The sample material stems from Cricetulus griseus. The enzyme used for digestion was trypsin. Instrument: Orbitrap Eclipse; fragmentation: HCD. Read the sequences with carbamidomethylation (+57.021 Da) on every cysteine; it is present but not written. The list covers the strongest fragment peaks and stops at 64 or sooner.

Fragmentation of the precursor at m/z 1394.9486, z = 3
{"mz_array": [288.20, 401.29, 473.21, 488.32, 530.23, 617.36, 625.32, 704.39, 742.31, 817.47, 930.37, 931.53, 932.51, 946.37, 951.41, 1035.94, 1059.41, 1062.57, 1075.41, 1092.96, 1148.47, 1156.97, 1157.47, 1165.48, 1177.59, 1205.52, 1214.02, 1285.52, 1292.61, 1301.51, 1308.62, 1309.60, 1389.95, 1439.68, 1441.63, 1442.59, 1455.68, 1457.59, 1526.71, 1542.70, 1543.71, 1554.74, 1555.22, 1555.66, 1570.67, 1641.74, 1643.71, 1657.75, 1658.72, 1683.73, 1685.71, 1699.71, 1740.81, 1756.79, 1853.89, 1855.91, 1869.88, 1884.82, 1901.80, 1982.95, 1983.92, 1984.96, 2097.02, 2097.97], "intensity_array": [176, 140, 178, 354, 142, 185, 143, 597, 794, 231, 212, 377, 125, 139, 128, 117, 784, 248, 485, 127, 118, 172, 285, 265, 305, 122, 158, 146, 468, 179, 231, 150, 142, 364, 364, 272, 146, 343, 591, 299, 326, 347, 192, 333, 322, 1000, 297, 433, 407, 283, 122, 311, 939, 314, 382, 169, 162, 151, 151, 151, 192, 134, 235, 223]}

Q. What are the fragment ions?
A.
288.20	y2 +LR
401.29	y3 +L
488.32	y4 +S
617.36	y5 +E
704.39	y6 +S
817.47	y7 +L
931.53	y8 +N
1062.57	y9 +M
1177.59	y10 +D
1292.61	y11 +D
1439.68	y12 +F
1526.71	y13 +S
1641.74	y14 +D
1740.81	y15 +V
1853.89	y16 +I
1982.95	y17 +E
2097.02	y18 +N
1554.74	y27++
473.21	b4
530.23	b5 +G
742.31	b7 +PD
946.37	b9 +GM[Oxidation]
1075.41	b10 +E
1301.51	b12 +PE
1457.59	b14 +GV
1570.67	b15 +I
1699.71	b16 +E
1165.48	b21++
1683.73	b30++
1156.97	b21-NH3++
625.32	PEGVIE internal
1157.47	b21-NH3++ M+1

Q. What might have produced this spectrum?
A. SRDNGPDGM[Oxidation]EPEGVIESNWNEIVDSFDDMNLSESLLR - 0.99

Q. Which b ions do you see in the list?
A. b4, b5, b7, b9, b10, b12, b14, b15, b16, b21 and b30.

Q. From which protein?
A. RNA helicase (LOC100769812, A0A8C2LSK1), residues 9 to 45; number of other genes with the same peptide: 1.